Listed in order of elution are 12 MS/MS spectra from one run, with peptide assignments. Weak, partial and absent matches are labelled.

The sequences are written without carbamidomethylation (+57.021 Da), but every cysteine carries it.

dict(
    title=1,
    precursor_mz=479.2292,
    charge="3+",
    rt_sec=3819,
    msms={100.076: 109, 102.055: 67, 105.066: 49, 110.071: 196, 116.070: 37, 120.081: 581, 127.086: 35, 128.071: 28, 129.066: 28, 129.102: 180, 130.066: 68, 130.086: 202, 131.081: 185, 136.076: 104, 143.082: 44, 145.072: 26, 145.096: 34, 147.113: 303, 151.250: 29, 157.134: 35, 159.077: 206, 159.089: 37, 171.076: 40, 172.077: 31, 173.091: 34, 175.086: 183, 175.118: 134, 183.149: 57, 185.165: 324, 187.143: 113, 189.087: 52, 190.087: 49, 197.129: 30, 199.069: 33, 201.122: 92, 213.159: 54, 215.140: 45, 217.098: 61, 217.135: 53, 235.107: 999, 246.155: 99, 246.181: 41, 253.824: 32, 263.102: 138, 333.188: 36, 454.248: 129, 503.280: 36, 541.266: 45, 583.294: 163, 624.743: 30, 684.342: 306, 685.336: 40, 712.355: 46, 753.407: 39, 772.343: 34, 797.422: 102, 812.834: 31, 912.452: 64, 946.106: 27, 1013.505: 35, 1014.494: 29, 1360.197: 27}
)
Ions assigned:
175.118 y1 +R
246.155 y2 +A
454.248 y4 +HA
583.294 y5 +E
684.342 y6 +T
797.422 y7 +L
912.452 y8 +D
1013.505 y9 +T
263.102 b2 +DF
235.107 a2
131.081 SA-28 internal
143.082 AA internal
145.096 AT-28 internal
159.077 SA internal
173.091 AT internal
187.143 LT-28 internal
197.129 LT-18 internal
215.140 LT internal
102.055 imm(E)
110.071 imm(H)
120.081 imm(F)
Possible identities: {"DFSATDLTEHAAR via the M+2 peak": "confident, 99%"}
Formula: C60H92N18O23; Intensity explained: 57%; Protein match: Acetyl-CoA acyltransferase 2 (ACAA2, H0YP61)

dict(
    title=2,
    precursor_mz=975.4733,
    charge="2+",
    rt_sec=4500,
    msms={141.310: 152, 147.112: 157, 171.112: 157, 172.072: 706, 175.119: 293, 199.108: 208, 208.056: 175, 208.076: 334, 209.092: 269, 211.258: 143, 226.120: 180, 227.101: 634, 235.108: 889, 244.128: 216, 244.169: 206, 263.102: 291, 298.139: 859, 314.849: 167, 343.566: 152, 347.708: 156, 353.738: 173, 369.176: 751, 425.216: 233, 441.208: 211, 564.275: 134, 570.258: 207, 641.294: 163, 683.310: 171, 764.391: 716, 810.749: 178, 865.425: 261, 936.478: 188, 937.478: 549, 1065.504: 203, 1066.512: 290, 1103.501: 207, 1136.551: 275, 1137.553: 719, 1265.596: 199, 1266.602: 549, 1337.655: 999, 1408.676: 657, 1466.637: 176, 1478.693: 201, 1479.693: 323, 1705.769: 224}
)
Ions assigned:
175.119 y1 +R
425.216 y3 +SY
764.391 y6 +PEL
865.425 y7 +T
936.478 y8 +A
1065.504 y9 +E
1136.551 y10 +A
1265.596 y11 +E
1478.693 y14 +AAA
244.128 b2 +DK
641.294 b13^2+
226.120 b2-18
227.101 b2-17
298.139 PEA internal
369.176 PEAA internal
937.478 y8 isotope
1066.512 y9 isotope
1137.553 y10 isotope
1266.602 y11 isotope
1479.693 y14 isotope
Possible identities: {"DKPEAAAEAEATPELSYR via the M+2 peak": "confident, 99%"}
Formula: C83H130N22O32; Intensity explained: 51%; Protein match: H/ACA ribonucleoprotein complex subunit 2 (NHP2, H0YQ22)

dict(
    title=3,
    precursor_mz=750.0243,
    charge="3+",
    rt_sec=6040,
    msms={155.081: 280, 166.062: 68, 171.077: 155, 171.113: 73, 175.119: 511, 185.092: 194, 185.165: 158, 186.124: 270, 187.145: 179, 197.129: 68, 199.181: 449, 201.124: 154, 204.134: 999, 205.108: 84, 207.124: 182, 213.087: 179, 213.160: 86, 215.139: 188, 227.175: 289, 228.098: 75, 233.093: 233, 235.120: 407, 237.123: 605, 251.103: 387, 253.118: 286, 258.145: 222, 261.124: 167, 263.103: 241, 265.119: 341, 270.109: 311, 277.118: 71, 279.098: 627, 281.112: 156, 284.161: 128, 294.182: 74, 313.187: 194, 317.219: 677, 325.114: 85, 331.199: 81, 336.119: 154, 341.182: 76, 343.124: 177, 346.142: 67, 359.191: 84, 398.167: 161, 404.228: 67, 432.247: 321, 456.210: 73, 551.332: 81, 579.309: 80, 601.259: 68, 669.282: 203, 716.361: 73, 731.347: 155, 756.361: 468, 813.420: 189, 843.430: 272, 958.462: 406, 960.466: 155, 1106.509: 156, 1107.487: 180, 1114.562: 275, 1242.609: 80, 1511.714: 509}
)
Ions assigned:
175.119 y1 +R
551.332 y4 +TFK
843.430 y6 +YE
958.462 y7 +D
1114.562 y9 +GV
1242.609 y10 +Q
1511.714 y13 +PGD
756.361 y13^2+
279.098 b2 +YN[Deamidated]
336.119 b3 +G
251.103 a2
270.109 PGD internal
359.191 GSTI internal
398.167 PGDQ internal
Possible identities: {"YN[Deamidated]GSTIVPGDQGVDYETFKR via the M+1 peak": "fairly confident, 90%"}
Formula: C99H147N25O35; Intensity explained: 30%; Protein match: Coactosin-like protein (COTL1, A0A674HIF9)

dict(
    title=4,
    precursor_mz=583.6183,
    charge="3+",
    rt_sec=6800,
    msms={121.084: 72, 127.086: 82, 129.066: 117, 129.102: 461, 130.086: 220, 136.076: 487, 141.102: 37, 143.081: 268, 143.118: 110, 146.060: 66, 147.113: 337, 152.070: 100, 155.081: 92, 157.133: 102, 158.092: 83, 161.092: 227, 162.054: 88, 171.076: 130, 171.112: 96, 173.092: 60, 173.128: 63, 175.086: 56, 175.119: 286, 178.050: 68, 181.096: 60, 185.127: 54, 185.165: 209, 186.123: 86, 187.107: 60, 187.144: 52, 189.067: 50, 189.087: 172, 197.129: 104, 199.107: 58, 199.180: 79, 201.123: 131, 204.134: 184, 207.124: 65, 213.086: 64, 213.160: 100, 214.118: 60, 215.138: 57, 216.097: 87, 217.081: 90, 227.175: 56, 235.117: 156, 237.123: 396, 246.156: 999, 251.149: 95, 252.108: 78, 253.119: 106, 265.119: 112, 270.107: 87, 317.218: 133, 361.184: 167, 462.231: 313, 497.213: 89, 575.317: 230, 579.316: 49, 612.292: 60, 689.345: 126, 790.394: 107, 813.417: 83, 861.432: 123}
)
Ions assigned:
147.113 y1 +K
689.345 y6
790.394 y7 +T
861.432 y8 +A
155.081 b2 +GP
270.107 b3 +D
612.292 b7
129.102 y1-18
130.086 y1-17
127.086 a2
Possible identities: {"GPDGLTAFEATDNQ[Deamidated]AIK": "tentative, 45%", "GPDGLTAFEATDN[Deamidated]QAIK": "tentative, 40%"}
Protein match: Myotrophin (MTPN, A0A674GC83)

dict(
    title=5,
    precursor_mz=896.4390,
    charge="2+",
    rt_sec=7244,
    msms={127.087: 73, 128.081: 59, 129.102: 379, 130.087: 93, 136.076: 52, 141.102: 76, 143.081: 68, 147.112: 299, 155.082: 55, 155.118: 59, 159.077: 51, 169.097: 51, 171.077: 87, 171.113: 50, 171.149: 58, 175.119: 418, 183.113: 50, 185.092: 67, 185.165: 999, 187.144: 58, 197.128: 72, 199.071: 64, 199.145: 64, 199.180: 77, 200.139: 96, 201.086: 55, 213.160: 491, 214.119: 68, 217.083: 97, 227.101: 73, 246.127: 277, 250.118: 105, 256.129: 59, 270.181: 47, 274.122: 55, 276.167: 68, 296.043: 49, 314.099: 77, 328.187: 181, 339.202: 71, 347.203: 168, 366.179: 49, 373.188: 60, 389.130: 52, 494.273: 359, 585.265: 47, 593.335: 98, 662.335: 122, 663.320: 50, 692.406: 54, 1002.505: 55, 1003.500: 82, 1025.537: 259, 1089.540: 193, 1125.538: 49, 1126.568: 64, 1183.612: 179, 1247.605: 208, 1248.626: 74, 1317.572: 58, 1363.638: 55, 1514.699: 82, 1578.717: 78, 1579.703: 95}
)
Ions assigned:
175.119 y1 +R
276.167 y2 +T
347.203 y3 +A
494.273 y4 +F
593.335 y5 +V
692.406 y6 +V
1002.505 y8 +YM[Oxidation]
1089.540 y9 +S
1247.605 y11 +GT
1578.717 y14 +DTD
213.160 b2 +LV
328.187 b3 +D
1025.537 y9-64
1183.612 y11-64
185.165 a2
159.077 GT internal
171.149 VV-28 internal
199.071 DT-18 internal
199.145 VV internal
217.083 DT internal
389.130 DTDG internal
136.076 imm(Y)
1003.500 y8 isotope
Possible identities: {"LVDTDGTSYM[Oxidation]VVFATR via the M+1 peak": "confident, 99%"}
Formula: C78H123N19O27S; Intensity explained: 55%; Protein match: Extracellular fatty acid-binding protein-like (LOC100232025, A0A674HBS9)

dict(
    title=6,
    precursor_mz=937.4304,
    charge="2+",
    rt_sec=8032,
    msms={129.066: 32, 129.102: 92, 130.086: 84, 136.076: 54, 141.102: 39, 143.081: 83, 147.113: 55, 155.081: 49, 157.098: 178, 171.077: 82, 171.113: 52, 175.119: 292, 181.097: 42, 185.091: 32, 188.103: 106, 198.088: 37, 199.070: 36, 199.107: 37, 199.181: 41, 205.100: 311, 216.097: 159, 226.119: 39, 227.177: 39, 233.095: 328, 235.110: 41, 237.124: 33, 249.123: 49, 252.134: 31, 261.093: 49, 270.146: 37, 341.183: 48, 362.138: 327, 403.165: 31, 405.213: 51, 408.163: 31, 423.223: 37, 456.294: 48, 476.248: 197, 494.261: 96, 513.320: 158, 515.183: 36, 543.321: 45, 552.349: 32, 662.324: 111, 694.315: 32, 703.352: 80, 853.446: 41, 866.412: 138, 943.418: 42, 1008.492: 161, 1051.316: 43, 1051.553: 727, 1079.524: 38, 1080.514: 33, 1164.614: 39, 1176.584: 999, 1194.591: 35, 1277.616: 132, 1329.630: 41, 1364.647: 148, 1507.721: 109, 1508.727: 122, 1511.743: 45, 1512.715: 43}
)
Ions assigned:
175.119 y1 +R
456.294 y4 +PLA
543.321 y5 +S
703.352 y6 +C
866.412 y7 +Y
1008.492 y9 +AA
1079.524 y10 +A
1176.584 y11 +P
1277.616 y12 +T
1364.647 y13 +S
1511.743 y14 +F
233.095 b2 +TM
362.138 b3 +E
205.100 a2
143.081 AA internal
157.098 SP-28 internal
171.113 TP-28 internal
181.097 TP-18 internal
185.091 SP internal
199.107 TP internal
235.110 FS internal
252.134 TPA-18 internal
270.146 TPA internal
341.183 TPAA internal
136.076 imm(Y)
Possible identities: {"TMEFSTPAAAYCSPLAR via the M+1 peak": "confident, 99%"}
Formula: C81H125N21O26S2; Intensity explained: 55%

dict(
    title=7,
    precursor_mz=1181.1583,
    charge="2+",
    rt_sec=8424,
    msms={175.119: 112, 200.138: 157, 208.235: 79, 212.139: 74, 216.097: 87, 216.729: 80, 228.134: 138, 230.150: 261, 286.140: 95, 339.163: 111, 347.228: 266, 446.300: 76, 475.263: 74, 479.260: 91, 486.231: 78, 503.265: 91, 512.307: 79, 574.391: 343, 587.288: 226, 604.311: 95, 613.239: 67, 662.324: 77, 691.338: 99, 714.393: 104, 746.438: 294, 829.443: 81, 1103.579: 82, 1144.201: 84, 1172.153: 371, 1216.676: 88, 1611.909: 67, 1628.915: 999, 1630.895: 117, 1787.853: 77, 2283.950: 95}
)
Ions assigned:
347.228 y3 +TVK
446.300 y4 +V
574.391 y5 +K
746.438 y7 +GD
1103.579 y10 +ELD
1216.676 y11 +I
1628.915 y15
228.134 b2 +QV
503.265 b5 +AGF
604.311 b6 +T
829.443 b8 +KP
1611.909 y15-17
339.163 b4-17
486.231 b5-17
587.288 b6-17
714.393 b7-18
200.138 a2
475.263 a5
1172.153 precursor-17^2+
212.139 TK-18 internal
230.150 TK internal
286.140 LDG internal
Possible identities: {"QVAGFTKPTTIIELDGDKVTVK via the M+1 peak": "confident, 99%"}
Formula: C106H178N26O34; Intensity explained: 78%

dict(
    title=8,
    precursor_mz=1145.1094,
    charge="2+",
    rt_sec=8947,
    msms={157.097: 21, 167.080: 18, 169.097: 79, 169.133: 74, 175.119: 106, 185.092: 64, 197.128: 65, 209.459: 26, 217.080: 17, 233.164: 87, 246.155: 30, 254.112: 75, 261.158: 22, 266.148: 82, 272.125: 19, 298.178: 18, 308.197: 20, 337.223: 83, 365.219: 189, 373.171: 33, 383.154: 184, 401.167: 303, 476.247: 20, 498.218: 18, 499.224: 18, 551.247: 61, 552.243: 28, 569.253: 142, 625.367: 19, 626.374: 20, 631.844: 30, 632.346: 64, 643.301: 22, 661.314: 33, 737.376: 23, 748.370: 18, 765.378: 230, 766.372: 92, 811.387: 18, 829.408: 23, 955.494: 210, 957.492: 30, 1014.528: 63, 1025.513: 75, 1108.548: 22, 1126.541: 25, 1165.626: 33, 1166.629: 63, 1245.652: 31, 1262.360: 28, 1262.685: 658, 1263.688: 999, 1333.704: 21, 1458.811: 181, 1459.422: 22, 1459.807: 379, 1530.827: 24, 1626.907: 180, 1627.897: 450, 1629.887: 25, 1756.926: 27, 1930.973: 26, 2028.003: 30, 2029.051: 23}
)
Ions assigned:
175.119 y1 +R
246.155 y2 +A
955.494 y8
1165.626 y10 +PI
1262.685 y11 +P
631.844 y11^2+
1458.811 y13 +PV
1626.907 y15 +PA
261.158 b2 +FI
661.314 b6
829.408 b8 +PA
1025.513 b10 +PV
1245.652 y11-17
643.301 b6-18
811.387 b8-18
233.164 a2
254.112 PSS-18 internal
266.148 PAP internal
272.125 PSS internal
298.178 IPS internal
308.197 PPI internal
365.219 PAPV internal
401.167 PSSE internal
498.218 PSSEP internal
569.253 PSSEPA internal
632.346 y11^2+ isotope
1166.629 y10 isotope
1263.688 y11 isotope
1459.807 y13 isotope
1627.897 y15 isotope
Possible identities: {"FIPSSEPAPVPPIPNEQQLAR via the M+2 peak": "fairly confident, 90%"}
Formula: C104H163N27O31; Intensity explained: 75%; Protein match: COP9 signalosome complex subunit 8 (COPS8, A0A674GLB8)

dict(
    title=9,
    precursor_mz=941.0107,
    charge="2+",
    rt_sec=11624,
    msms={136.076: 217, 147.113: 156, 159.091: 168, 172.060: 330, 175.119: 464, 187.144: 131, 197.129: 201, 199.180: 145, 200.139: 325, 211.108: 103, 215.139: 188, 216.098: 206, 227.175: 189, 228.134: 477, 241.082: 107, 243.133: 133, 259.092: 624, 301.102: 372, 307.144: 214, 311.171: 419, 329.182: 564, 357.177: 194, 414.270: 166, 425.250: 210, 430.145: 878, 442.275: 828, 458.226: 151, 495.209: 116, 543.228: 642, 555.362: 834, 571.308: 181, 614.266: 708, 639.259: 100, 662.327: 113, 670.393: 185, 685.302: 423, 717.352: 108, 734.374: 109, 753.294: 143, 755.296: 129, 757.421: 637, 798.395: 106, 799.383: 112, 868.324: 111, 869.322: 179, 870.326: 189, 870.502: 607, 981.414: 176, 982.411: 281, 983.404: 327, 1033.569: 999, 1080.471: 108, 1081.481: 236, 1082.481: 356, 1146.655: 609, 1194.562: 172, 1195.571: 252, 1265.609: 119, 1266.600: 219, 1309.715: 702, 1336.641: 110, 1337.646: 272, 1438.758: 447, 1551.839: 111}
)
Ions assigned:
175.119 y1 +R
442.275 y4 +PGI
555.362 y5 +L
670.393 y6 +D
757.421 y7 +S
870.502 y8 +L
1033.569 y9 +Y
1146.655 y10 +L
1309.715 y11 +Y
1551.839 y13 +LE
215.139 b2 +LT
329.182 b3 +N
571.308 b5 +LE
734.374 b6 +Y
1438.758 b12
425.250 y4-17
197.129 b2-18
311.171 b3-18
717.352 b6-17
187.144 a2
200.139 NL-28 internal
216.098 TN internal
228.134 NL internal
243.133 LE internal
357.177 NLE internal
458.226 TNLE internal
136.076 imm(Y)
Possible identities: {"LTNLEYLYLSDLPGIR via the M+1 peak": "confident, 99%"}
Formula: C87H138N20O26; Intensity explained: 53%; Protein match: Distal membrane arm assembly component 2 like (DMAC2L, H0ZSH6)

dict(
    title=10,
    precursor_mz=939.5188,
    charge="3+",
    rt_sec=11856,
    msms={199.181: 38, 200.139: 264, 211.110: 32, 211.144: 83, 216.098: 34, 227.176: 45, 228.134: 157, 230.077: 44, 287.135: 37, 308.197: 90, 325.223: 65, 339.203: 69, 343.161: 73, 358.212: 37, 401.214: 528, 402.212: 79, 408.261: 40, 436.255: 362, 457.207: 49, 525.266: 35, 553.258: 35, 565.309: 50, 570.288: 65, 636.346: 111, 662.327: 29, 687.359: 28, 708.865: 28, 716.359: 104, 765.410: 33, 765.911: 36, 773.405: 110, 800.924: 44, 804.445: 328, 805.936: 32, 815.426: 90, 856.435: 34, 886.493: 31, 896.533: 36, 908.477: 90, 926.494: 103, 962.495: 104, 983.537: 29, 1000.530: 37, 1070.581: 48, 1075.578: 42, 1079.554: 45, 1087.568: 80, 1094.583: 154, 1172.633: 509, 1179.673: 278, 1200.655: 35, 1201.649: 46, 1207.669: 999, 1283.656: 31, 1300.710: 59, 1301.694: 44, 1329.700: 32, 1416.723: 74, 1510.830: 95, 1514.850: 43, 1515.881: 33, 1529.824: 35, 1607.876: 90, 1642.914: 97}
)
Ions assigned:
401.214 y3 +PER
716.359 y6 +TVD
815.426 y7 +V
962.495 y8 +F
1075.578 y9 +L
1172.633 y10 +P
1510.830 y13 +PLQ
1607.876 y14 +P
804.445 y14^2+
1201.649 y21^2+
926.494 b8
1094.583 b10 +PA
1207.669 b11 +L
1514.850 b14 +PPL
1642.914 b15 +Q
287.135 y2-17
1283.656 y11-17
908.477 b8-18
1179.673 a11
199.181 LL-28 internal
211.144 LP internal
227.176 LL internal
308.197 LPP internal
339.203 PLQ internal
358.212 PLF internal
436.255 PPLQ internal
Possible identities: {"AVELLERDPALPPLQPLFVTVDPER via the M+2 peak": "confident, 99%"}
Formula: C129H208N32O38; Intensity explained: 68%; Protein match: Synthesis of cytochrome C oxidase 2 (A0A674GTP2)

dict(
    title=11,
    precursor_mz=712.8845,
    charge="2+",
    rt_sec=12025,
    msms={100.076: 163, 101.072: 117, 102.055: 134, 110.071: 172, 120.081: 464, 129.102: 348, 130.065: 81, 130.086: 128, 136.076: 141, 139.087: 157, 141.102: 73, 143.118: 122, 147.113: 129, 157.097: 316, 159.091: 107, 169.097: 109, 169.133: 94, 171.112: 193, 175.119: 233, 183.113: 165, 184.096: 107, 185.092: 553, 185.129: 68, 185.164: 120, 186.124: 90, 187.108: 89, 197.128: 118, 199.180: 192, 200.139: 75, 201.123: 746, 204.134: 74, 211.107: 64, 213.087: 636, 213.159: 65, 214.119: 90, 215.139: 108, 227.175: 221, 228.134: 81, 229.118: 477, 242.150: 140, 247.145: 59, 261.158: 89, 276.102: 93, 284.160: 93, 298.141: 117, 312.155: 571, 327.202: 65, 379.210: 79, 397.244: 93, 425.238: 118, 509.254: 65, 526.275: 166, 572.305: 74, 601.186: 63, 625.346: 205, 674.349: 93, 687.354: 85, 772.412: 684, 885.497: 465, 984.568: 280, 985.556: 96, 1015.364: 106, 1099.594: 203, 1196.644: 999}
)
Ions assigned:
175.119 y1 +R
379.210 y3 +GF
526.275 y4 +F
625.346 y5 +V
772.412 y6 +F
885.497 y7 +I
984.568 y8 +V
1099.594 y9 +D
1196.644 y10 +P
229.118 b2 +[Delta:H(2)C(2)]-TT
509.254 y4-17
211.107 b2-18
100.076 a1
201.123 a2
185.092 PD-28 internal
185.164 VI-28 internal
213.087 PD internal
213.159 VI internal
247.145 FV internal
261.158 IF internal
312.155 PDV internal
425.238 PDVI internal
572.305 PDVIF internal
120.081 imm(F)
Possible identities: {"[Delta:H(2)C(2)]-TTPDVIFVFGFR": "leaning, 80%"}

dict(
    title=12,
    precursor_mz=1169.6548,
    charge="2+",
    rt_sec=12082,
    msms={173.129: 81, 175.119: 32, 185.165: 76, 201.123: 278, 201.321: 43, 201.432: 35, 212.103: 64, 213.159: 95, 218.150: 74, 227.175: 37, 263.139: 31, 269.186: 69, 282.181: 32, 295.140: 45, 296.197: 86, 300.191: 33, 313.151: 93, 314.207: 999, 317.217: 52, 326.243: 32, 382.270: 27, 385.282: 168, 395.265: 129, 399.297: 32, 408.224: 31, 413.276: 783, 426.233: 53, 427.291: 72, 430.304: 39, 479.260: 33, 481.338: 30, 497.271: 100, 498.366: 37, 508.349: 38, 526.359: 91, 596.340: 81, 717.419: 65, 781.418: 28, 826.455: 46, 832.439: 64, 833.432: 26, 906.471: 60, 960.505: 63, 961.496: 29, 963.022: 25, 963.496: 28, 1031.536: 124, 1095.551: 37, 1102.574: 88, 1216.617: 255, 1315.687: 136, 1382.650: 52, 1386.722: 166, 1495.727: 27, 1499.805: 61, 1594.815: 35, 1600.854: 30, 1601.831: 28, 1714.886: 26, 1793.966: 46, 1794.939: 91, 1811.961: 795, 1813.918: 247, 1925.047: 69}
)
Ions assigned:
218.150 y2 +AK
317.217 y3 +V
430.304 y4 +L
717.419 y7 +ATD
832.439 y8 +D
960.505 y9 +Q
1031.536 y10 +A
1102.574 y11 +A
1216.617 y12 +N
1315.687 y13 +V
1386.722 y14 +A
1499.805 y15 +L
1600.854 y16 +T
1714.886 y17 +N
1811.961 y18 +P
906.471 y18^2+
1925.047 y19 +I
963.022 y19^2+
201.123 b2 +SL
314.207 b3 +L
413.276 b4 +V
526.359 b5 +I
300.191 y3-17
1794.939 y18-17
296.197 b3-18
395.265 b4-18
508.349 b5-18
173.129 a2
385.282 a4
498.366 a5
185.165 LV-28 internal
212.103 PN internal
213.159 LV internal
227.175 LL internal
295.140 PNT-18 internal
313.151 PNT internal
326.243 LLV internal
426.233 IPNT internal
497.271 PNTLA internal
596.340 PNTLAV internal
Possible identities: {"SLLVIPNTLAVNAAQDATDLVAK via the M+1 peak": "confident, 99%"}
Formula: C103H177N27O34; Intensity explained: 84%; Protein match: T-complex protein 1 subunit alpha (TCP1, H0ZMD5)

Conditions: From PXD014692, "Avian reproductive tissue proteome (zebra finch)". The sample was prepared from Taeniopygia guttata. Gonads dounced in RIPA buffer, 150 µg protein run on NuPAGE gel, 4 molecular-weight fractions per sample, in-gel trypsin digestion, StageTip desalting; EASY-nLC 1200 C18 215-min gradient, Q Exactive HF Top20 DDA, MaxQuant LFQ. Experimental condition: run type: fraction series; extract: RIPA buffer protein extract, SDS-PAGE in-gel tryptic digest. Enzyme: trypsin. Fragmentation | HCD.